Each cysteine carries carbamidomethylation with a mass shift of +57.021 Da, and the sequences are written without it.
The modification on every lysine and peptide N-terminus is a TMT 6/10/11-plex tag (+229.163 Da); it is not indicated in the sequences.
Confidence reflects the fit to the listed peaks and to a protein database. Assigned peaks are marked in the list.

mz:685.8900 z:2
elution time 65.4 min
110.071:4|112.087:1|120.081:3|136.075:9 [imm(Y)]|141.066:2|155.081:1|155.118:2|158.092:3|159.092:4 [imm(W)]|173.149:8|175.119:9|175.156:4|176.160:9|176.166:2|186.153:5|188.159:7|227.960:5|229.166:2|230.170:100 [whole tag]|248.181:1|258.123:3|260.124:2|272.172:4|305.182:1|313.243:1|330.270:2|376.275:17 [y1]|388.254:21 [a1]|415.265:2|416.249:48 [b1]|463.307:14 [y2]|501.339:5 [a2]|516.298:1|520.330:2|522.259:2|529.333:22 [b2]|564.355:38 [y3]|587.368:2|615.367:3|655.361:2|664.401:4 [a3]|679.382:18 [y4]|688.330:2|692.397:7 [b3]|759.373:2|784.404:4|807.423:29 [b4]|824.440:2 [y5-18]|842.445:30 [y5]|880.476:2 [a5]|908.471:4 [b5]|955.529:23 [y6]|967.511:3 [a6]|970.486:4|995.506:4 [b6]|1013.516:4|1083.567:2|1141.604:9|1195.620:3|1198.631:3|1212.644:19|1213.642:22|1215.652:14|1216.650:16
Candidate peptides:
#1 WIYDTSK 0.99
Elemental formula: C59[13C]8H101N11[15N]2O17
Calculated mass: 1369.7647 Da
Precursor mass error: +0.5 ppm
Share of listed intensity explained: 67%
Backbone bonds with an ion: 6 of 6
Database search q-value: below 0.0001
Measured neutral mass: 1369.765 Da
Order not fixed by the main ion series: none

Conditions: The sample originates from Drosophila melanogaster. Sample details: material: embryos; time: 18-24 h after egg laying; extract: anti-HA immunoprecipitation; mixed conditions: BRWD3-HA IP and Oregon-R control IP, 3 replicates each. Peptides were generated by digestion with trypsin. Acquisition: HCD on Orbitrap Fusion.